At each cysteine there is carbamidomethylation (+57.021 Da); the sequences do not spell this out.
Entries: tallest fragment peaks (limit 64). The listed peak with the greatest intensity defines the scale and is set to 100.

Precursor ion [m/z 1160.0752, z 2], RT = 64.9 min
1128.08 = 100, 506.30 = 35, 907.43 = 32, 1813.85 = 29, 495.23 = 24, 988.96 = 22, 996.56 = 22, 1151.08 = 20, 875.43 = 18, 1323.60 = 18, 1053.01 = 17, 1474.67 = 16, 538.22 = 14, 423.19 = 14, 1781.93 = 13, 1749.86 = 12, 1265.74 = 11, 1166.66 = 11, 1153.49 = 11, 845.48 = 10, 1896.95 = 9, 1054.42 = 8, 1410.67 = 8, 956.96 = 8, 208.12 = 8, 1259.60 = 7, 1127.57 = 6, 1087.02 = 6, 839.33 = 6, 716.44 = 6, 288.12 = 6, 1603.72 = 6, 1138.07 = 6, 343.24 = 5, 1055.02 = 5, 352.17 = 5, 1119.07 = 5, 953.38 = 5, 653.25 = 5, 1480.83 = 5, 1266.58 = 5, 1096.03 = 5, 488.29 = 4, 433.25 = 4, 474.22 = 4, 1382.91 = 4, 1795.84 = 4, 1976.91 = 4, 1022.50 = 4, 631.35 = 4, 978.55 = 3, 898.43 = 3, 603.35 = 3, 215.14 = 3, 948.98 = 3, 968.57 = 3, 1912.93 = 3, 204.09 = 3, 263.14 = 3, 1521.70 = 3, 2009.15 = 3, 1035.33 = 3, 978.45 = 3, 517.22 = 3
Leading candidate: TLKYPIEHGIITNWDDM(ox)EK
Certainty: almost certain, 99%
PTMs: oxidation on M17 | Error: +4.6 ppm | Matched intensity: 72% | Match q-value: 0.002 | Neutral mass: 2318.136 Da | Cleavage: one end was not made by the enzyme | Residues the ladder does not order: T1-L2, H8-I11
Assignments:
| m/z | ion |
|---|---|
| 215.14 | b2+ |
| 343.24 | b3+ |
| 423.19 | y3+ |
| 474.22 | y4-CH4SO+ |
| 488.29 | b4-H2O+ |
| 506.30 | b4+ |
| 538.22 | y4+ |
| 603.35 | b5+ |
| 653.25 | y5+ |
| 716.44 | b6+ |
| 839.33 | y6+ |
| 845.48 | b7+ |
| 875.43 | y15-CH4SO++ |
| 898.43 | y15-H2O++ |
| 907.43 | y15++ |
| 948.98 | b16++ |
| 953.38 | y7+ |
| 956.96 | y16-CH4SO++ |
| 988.96 | y16++ |
| 1022.50 | b17++ |
| 1053.01 | y17++ |
| 1054.42 | y8+ |
| 1087.02 | b18++ |
| 1128.08 | parent-CH4SO++ |
| 1151.08 | parent-H2O++ |
| 1265.74 | b11+ |
| 1410.67 | y12-CH4SO+ |
| 1474.67 | y12+ |
| 1480.83 | b13+ |
| 1603.72 | y13+ |
| 1749.86 | y15-CH4SO+ |
| 1781.93 | b15+ |
| 1795.84 | y15-H2O+ |
| 1813.85 | y15+ |
| 1896.95 | b16+ |
| 1976.91 | y16+ |

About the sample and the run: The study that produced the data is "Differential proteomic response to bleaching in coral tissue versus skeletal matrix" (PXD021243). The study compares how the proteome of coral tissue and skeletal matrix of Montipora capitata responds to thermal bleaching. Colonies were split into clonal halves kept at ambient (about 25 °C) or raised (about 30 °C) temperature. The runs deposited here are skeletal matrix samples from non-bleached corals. The sample: organism: Montipora capitata; material: skeletal matrix; treatment: non-bleached. Proteolytic enzyme: trypsin. Mass spectrometer Q Exactive, fragmentation HCD.